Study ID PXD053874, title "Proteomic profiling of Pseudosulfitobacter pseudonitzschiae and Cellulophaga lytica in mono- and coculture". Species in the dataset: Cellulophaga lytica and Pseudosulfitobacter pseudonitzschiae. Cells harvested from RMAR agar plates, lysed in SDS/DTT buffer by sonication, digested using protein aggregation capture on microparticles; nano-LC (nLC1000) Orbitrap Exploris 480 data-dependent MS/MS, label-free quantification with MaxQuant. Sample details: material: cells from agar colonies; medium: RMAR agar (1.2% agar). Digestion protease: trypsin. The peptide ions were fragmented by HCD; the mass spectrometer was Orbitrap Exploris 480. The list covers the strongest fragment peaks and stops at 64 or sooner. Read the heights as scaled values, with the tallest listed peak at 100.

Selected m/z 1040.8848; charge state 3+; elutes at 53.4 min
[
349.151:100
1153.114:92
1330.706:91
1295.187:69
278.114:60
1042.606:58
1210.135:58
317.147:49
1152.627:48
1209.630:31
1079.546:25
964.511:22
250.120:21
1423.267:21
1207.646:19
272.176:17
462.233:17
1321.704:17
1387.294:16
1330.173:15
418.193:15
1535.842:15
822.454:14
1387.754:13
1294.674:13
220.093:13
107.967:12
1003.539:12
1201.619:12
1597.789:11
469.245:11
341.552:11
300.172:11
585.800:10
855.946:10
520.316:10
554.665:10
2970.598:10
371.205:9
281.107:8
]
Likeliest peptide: NYAIAGLNPSDIEDITILKDAAATAIYGAR
Match confidence: 90%
Could also be: none in contention
Mods: none; Intensity explained: 41%; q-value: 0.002; Neutral mass: 3119.633 Da; Stretches of unproven order: N1-Y2, G6-L7, P9-L18, A23-R30
Fragment annotation: 250.12 [a2]; 278.11 [b2]; 349.15 [b3]; 462.23 [b4]; 822.45 [y8]; 964.51 [y10]; 1079.55 [y11]; 1152.63 [y22^2]; 1207.65 [y12]; 1209.63 [y23^2]; 1210.14 [y23^2+i]; 1294.67 [y25^2]; 1321.70 [y26-NH3^2]